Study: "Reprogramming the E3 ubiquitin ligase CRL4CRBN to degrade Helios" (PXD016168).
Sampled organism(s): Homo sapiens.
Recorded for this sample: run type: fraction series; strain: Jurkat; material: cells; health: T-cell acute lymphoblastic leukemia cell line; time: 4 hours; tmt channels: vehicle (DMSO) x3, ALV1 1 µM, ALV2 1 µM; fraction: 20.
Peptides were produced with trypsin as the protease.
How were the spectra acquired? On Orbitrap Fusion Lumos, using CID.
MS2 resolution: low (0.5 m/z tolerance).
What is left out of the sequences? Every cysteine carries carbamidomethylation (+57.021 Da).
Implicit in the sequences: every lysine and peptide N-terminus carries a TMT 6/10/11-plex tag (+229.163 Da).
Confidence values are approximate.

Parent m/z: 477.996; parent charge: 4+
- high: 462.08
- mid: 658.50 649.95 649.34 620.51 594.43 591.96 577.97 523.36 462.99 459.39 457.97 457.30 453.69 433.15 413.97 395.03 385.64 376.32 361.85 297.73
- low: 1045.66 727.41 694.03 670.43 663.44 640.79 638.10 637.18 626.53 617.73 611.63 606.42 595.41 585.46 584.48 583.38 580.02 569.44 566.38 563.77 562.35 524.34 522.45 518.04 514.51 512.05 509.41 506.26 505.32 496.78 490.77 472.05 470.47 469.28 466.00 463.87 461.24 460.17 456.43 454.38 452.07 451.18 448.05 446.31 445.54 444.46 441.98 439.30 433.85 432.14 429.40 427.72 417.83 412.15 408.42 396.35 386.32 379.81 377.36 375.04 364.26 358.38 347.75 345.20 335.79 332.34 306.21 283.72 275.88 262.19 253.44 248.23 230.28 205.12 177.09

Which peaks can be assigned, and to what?
376.32 = y(1); 523.36 = y(2); 670.43 = y(3); 727.41 = y(4); 658.50 = y(8)(2+); 386.32 = b(2); 457.30 = b(3); 297.73 = b(4)(2+); 361.85 = b(5)(2+); 441.98 = b(6)(2+); 591.96 = b(8)(2+); 395.03 = b(8)(3+); 620.51 = b(9)(2+); 413.97 = b(9)(3+); 694.03 = b(10)(2+); 594.43 = b(4) or y(7)(2+); 377.36 = y(1) isotope; 524.34 = y(2) isotope

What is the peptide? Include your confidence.
- GVAHQCYHGFM[Oxidation]K (confident, 99%)

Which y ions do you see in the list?
y1, y2, y3, y4 and y8.

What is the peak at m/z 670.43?
m/z 670.43: y(3), the last 3 residues (FMK), charge 1+.

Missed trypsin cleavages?
No missed cleavages.

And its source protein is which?
F-box only protein 42 (FBXO42, Q6P3S6), residues 84 to 95.